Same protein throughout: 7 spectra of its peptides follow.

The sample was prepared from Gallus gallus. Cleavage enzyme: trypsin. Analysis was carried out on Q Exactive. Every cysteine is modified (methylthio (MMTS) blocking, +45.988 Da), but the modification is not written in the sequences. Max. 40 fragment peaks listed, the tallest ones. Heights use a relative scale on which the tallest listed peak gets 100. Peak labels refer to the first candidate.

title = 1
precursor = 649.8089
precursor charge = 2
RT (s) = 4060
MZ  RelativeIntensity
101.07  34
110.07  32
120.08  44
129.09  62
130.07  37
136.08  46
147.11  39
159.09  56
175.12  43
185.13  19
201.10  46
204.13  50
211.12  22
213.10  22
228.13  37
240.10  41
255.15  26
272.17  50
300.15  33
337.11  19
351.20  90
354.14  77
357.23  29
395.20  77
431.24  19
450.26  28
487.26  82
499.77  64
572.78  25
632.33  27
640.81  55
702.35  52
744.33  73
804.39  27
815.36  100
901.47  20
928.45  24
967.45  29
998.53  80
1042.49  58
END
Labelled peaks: 101.07 a1, 120.08 Imm-F, 136.08 Imm-Y, 175.12 y1, 354.14 b3-NH3, 395.20 y3, 640.81 parent-H2O^2, 744.33 y6, 928.45 y8, 1042.49 y9
Potential peptides:
1. QQNLASFDYGR: almost certain

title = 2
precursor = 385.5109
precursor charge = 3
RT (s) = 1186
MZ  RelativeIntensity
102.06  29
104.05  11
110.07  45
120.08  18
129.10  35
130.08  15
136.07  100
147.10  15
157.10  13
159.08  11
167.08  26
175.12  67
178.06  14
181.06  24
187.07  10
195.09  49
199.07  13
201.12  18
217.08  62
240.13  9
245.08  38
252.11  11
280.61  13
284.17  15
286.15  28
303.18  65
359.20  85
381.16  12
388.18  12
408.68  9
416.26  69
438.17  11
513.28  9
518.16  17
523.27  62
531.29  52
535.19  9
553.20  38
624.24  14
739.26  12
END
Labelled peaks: 102.06 Imm-E, 110.07 Imm-H, 175.12 y1, 187.07 int GE, 195.09 b2, 252.11 b3, 286.15 y2-NH3, 303.18 y2, 416.26 y3, 438.17 b5, 513.28 y4-H2O, 531.29 y4, 535.19 b6-H2O, 553.20 b6, 624.24 b7, 739.26 b8
Potential peptides:
1. GHGEGDADLQR: almost certain

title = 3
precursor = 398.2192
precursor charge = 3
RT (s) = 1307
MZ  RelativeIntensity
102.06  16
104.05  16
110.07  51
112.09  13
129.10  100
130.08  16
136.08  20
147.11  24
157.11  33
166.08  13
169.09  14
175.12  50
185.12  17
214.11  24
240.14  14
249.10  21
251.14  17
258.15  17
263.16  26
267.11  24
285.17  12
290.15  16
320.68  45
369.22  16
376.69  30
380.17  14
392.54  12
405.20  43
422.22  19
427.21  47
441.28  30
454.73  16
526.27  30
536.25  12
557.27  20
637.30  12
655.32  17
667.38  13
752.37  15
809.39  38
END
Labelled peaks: 110.07 Imm-H, 112.09 Imm-R-NH3, 175.12 y1, 214.11 y3^2, 290.15 y2, 376.69 y6^2, 392.54 parent-NH3^3, 405.20 y7^2, 427.21 y3, 454.73 y8^2, 526.27 y4, 637.30 y5-H2O, 655.32 y5, 667.38 b7, 752.37 y6, 809.39 y7
Potential peptides:
1. KGVVGPEVHDR: almost certain

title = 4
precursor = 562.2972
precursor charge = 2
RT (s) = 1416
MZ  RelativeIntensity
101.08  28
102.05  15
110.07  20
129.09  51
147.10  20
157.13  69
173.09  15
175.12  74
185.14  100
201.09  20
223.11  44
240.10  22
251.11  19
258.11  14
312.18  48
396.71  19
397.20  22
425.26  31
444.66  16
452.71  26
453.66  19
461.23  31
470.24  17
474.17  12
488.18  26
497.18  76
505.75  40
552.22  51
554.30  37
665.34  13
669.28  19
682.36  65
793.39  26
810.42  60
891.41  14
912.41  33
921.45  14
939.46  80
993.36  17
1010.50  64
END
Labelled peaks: 102.05 Imm-E, 110.07 Imm-H, 157.13 a2, 175.12 y1, 240.10 int EQ-H2O, 258.11 int EQ, 312.18 y2, 396.71 y6-H2O^2, 397.20 y6-NH3^2, 425.26 y3, 461.23 y7-H2O^2, 470.24 y7^2, 505.75 y8^2, 665.34 y5-NH3, 682.36 y5, 793.39 y6-NH3, 810.42 y6, 921.45 y7-H2O, 939.46 y7, 1010.50 y8
Potential peptides:
1. IAEQQEIHR: almost certain

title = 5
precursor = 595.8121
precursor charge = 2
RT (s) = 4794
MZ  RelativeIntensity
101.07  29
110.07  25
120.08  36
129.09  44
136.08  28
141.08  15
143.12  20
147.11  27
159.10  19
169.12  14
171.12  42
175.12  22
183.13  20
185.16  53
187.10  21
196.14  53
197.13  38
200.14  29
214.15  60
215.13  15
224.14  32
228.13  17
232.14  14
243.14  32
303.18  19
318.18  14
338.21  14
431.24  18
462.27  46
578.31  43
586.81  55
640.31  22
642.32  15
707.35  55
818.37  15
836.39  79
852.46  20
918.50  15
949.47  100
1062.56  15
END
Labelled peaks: 101.07 a1, 120.08 Imm-F, 175.12 y1, 214.15 a2, 224.14 b2-H2O, 232.14 y2, 243.14 int LE, 303.18 y3, 338.21 b3-NH3, 431.24 y4, 578.31 y5, 586.81 parent-H2O^2, 707.35 y6, 818.37 y7-H2O, 836.39 y7, 949.47 y8, 1062.56 y9
Potential peptides:
1. QLLEEFQAGR: almost certain

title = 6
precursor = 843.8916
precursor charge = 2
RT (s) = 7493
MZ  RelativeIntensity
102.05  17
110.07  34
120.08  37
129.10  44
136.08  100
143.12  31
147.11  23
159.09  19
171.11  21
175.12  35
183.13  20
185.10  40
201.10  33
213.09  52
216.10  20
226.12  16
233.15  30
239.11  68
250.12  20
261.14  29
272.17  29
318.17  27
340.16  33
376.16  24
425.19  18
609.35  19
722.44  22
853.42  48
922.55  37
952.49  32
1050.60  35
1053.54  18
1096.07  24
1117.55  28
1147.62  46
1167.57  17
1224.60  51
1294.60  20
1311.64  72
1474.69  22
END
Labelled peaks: 102.05 Imm-E, 120.08 Imm-F, 136.08 Imm-Y, 175.12 y1, 185.10 a2, 213.09 b2, 216.10 int NT, 376.16 b3, 853.42 y7, 952.49 y8, 1053.54 y9, 1167.57 y10, 1224.60 y11, 1294.60 y12-NH3, 1311.64 y12, 1474.69 y13
Potential peptides:
1. DPYSGNTVSLFEAMR: almost certain

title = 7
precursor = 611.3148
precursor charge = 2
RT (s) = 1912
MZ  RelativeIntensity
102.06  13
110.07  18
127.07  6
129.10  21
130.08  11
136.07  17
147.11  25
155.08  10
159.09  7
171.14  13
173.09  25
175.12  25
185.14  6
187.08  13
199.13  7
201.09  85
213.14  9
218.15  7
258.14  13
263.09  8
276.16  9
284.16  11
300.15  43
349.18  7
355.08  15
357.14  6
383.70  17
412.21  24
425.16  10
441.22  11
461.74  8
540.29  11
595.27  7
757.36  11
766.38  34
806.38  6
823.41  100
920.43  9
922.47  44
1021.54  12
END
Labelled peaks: 102.06 Imm-E, 110.07 Imm-H, 173.09 a2, 175.12 y1, 201.09 b2, 300.15 b3, 383.70 y6^2, 412.21 y7^2, 441.22 y3, 461.74 y8^2, 540.29 y4, 766.38 y6, 806.38 y7-NH3, 823.41 y7, 922.47 y8, 1021.54 y9
Potential peptides:
1. AEVVGPEVHER: almost certain

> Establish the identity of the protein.
Desmoplakin spectrin-like domain-containing protein (LOC107050955, A0A8V0Y0I0).